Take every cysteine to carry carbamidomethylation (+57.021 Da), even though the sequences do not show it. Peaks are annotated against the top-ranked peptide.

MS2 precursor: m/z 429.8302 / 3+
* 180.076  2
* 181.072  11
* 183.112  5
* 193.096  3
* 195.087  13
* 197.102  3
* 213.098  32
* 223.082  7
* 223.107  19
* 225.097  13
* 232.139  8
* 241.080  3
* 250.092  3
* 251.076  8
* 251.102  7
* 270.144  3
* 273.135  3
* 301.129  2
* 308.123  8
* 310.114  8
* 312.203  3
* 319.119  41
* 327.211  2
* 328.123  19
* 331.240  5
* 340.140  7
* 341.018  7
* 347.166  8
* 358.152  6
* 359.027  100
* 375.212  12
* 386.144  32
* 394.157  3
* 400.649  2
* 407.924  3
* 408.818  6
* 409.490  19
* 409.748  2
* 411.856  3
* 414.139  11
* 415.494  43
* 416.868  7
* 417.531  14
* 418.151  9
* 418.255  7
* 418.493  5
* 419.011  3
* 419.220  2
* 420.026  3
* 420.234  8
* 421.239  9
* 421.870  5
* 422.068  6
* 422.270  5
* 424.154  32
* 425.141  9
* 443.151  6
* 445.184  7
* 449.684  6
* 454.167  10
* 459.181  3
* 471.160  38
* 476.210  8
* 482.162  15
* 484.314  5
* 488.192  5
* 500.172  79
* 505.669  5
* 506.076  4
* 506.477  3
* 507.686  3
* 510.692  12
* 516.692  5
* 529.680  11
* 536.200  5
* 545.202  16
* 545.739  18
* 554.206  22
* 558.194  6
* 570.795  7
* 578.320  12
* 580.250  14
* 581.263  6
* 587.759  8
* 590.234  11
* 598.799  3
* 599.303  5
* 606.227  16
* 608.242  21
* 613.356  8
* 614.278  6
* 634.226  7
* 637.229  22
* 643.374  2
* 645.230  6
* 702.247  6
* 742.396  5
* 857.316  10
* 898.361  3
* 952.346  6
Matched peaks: y(2) = 213.10, y(3) = 328.12, y(4) = 443.15, y(5) = 500.17, y(6) = 637.23, y(6)^2+ = 319.12, y(7)^2+ = 400.65, y(8) = 857.32, y(9)^2+ = 510.69, y(10)^2+ = 554.21, b(1) = 181.07, b(4) = 488.19, y(2)-18 = 195.09, y(3)-18 = 310.11, y(4)-18 = 425.14, y(5)-18 = 482.16, y(10)-18^2+ = 545.20, b(2)-18 = 250.09, parent-17^3+ = 424.15, int. SYG = 308.12, int. GYH = 358.15
Suggested sequence: (+43.01)-HSYGYHGDDGH (prob. 0.99)
PTMs: carbamylation on the N-terminus
Molecular formula: C54H66N18O20
Explained intensity: 34%
Observed mass: 1286.469 Da
Residues the ladder does not order: G10-H11

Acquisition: Sample species: Homo sapiens. The sample: strain: BT-474; material: cultured breast cancer cells; extract: full proteome, hydrophilic strong anion exchange fractionation; fraction: 24. Peptides were fragmented with HCD.